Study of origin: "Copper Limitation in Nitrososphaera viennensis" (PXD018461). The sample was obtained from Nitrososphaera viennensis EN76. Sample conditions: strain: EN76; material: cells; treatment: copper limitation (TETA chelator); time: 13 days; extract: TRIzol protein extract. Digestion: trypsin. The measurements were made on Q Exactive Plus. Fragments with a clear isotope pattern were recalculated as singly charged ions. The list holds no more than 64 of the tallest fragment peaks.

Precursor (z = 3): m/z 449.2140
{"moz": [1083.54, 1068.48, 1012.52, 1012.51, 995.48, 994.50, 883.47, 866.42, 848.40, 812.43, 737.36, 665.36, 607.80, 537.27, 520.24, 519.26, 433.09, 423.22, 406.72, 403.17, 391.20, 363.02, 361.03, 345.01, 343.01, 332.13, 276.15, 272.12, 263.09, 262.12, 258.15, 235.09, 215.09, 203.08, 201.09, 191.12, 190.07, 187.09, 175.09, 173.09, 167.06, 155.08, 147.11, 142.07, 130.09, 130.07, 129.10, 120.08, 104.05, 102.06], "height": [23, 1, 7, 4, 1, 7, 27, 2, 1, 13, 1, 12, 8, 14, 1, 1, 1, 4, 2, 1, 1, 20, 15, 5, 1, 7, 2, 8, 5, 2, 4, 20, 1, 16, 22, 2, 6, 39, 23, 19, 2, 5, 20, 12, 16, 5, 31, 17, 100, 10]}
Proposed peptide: MMAEAFKNFEK [99%]
PTMs: none
Chemical formula: C60H92N14O17S2
Taxon: Nitrososphaera viennensis
Residues whose order the peaks leave open: none
Ion assignments: 147.11: y1 | 276.15: y2 | 423.22: y3 | 537.27: y4 | 665.36: y5 | 812.43: y6 | 406.72: y6++ | 883.47: y7 | 1012.51: y8 | 1083.54: y9 | 607.80: y10++ | 263.09: b2 | 129.10: y1-H2O | 130.09: y1-NH3 | 258.15: y2-H2O | 130.07: y2-NH3++ | 519.26: y4-H2O | 520.24: y4-NH3 | 994.50: y8-H2O | 995.48: y8-NH3 | 235.09: a2 | 173.09: AE-CO internal | 175.09: MA-CO internal | 201.09: AE internal | 203.08: MA internal | 262.12: NF internal | 272.12: AEA internal | 332.13: MAE internal | 403.17: MAEA internal | 102.06: imm(E) | 104.05: imm(M) | 120.08: imm(F)